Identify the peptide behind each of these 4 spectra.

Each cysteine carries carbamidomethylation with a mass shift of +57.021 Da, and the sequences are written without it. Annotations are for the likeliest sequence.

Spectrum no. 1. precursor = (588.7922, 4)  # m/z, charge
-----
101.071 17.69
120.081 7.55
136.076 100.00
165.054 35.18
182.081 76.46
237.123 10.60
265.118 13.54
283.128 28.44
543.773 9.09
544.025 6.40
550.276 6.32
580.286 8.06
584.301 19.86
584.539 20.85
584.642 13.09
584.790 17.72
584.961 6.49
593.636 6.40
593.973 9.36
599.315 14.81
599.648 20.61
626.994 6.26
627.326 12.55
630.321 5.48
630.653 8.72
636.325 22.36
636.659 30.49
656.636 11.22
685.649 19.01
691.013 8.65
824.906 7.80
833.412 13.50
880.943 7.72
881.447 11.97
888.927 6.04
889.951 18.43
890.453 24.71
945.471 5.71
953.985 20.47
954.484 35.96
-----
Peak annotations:
mz,ion
101.07,imm(Q)
120.08,imm(F)
136.08,imm(Y)
182.08,y1
265.12,y2-H2O
283.13,y2
580.29,b11++
584.54,precursor-NH3++++
584.79,precursor-NH3++++ 13C
593.64,b17+++
593.97,b17+++ 13C
636.33,b18+++
636.66,b18+++ 13C
824.91,b16-NH3++
833.41,b16++
880.94,b17-H2O++
881.45,b17-NH3++
889.95,b17++
890.45,b17++ 13C
945.47,b18-NH3++
953.99,b18++
954.48,b18++ 13C
Candidate: SGQKGKQQTESKGSFSIQYTY
Estimated confidence: 90%
Theoretical neutral mass: 2351.1394 Da
Explained intensity: 70%
Source protein: Semenogelin-1 (SEMG1, P04279)
Location: 49-69
Measured neutral mass: 2351.140 Da
Residues whose order the peaks leave open: S1-S11, K12-S16

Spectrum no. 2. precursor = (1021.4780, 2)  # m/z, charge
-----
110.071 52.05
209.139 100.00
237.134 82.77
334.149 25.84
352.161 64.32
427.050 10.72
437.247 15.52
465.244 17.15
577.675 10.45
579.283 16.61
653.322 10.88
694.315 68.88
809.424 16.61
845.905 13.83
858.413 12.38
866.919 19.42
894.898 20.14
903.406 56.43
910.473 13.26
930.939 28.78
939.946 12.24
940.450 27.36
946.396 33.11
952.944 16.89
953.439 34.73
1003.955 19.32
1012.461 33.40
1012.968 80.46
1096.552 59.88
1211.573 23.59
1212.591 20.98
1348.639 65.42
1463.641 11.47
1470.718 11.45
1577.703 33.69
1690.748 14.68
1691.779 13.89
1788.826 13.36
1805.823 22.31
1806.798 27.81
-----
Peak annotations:
mz,ion
110.07,imm(H)
209.14,a2
237.13,b2
334.15,b3-H2O
352.16,b3
437.25,a4
465.24,b4
579.28,b5
653.32,y5
694.32,b6
809.42,y6
845.91,y13++
866.92,b14++
894.90,y14-NH3++
903.41,y14++
910.47,y7
930.94,b15++
946.40,b8
952.94,y15++
953.44,y15++ 13C
1012.46,precursor-H2O++
1012.97,precursor-NH3++
1096.55,y8
1211.57,y9
1348.64,y10
1577.70,y12
1805.82,y14
Candidate: HVDINDHDWTRKSQQY
Estimated confidence: 99%
Theoretical neutral mass: 2040.9402 Da
Explained intensity: 83%
Source protein: Semenogelin-2 (SEMG2, Q02383)
Location: 70-85
Measured neutral mass: 2040.941 Da
Residues whose order the peaks leave open: K12-Q14

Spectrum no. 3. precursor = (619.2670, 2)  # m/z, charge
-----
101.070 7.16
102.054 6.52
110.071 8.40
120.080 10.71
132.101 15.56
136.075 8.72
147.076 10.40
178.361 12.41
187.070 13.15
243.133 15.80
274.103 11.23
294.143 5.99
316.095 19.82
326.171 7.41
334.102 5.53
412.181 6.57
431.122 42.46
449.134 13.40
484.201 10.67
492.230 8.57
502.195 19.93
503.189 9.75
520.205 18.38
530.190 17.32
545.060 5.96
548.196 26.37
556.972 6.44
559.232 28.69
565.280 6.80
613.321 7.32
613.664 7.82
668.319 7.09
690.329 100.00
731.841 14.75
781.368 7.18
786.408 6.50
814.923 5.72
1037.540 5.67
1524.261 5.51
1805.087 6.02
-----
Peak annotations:
mz,ion
102.05,a1
132.10,y1
187.07,b2
243.13,y2-H2O
274.10,int SGE
316.10,b3-H2O
334.10,b3
431.12,b4-H2O
449.13,b4
484.20,b5-CH4SO
492.23,y5
520.21,a5
530.19,b5-H2O
548.20,b5
559.23,int PTSSGE
690.33,y7
Candidate: EGM[+15.9949]DVPTSSGEL
Estimated confidence: 95%
Theoretical neutral mass: 1236.5180 Da
Explained intensity: 64%
Source protein: Pepsin A (PGA, P00791)
Location: 346-357
Measured neutral mass: 1236.519 Da
Residues whose order the peaks leave open: E1-G2, P6-T7, S8-E11

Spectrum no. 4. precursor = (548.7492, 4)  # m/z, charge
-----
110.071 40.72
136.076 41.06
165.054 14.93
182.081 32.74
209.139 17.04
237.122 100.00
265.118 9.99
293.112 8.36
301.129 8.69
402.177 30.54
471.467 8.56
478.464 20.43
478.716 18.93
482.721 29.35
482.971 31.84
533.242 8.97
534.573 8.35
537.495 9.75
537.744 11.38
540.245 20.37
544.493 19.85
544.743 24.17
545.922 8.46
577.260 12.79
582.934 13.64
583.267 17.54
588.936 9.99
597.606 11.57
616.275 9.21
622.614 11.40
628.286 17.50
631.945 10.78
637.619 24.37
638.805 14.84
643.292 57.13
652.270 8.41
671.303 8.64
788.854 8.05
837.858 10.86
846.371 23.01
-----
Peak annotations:
mz,ion
110.07,imm(H)
136.08,imm(Y)
182.08,y1
237.12,a2
265.12,b2
293.11,y2-NH3
301.13,int YH
402.18,b3
482.72,y16++++
482.97,y16++++ 13C
544.49,precursor-NH3++++
544.74,precursor-NH3++++ 13C
597.61,y15+++
616.28,b5
628.29,b16+++
638.81,y10++
643.29,y16+++
788.85,y13++
837.86,y14-NH3++
846.37,y14++
Candidate: TYHVDANDHDQSRKSQQY
Estimated confidence: 90%
Theoretical neutral mass: 2190.9679 Da
Explained intensity: 67%
Source protein: Semenogelin-1 (SEMG1, P04279)
Location: 68-85
Measured neutral mass: 2190.968 Da
Residues whose order the peaks leave open: T1-Y2, A6-D8, H9-Q16

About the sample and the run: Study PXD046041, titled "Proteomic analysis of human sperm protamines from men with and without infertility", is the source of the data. The sample under study is from Homo sapiens. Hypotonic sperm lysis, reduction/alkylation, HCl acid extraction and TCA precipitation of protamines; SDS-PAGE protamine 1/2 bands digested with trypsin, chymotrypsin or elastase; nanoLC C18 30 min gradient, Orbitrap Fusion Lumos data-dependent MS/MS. Peptides were generated by digestion with chymotrypsin. Instrument for these spectra: Orbitrap Fusion Lumos.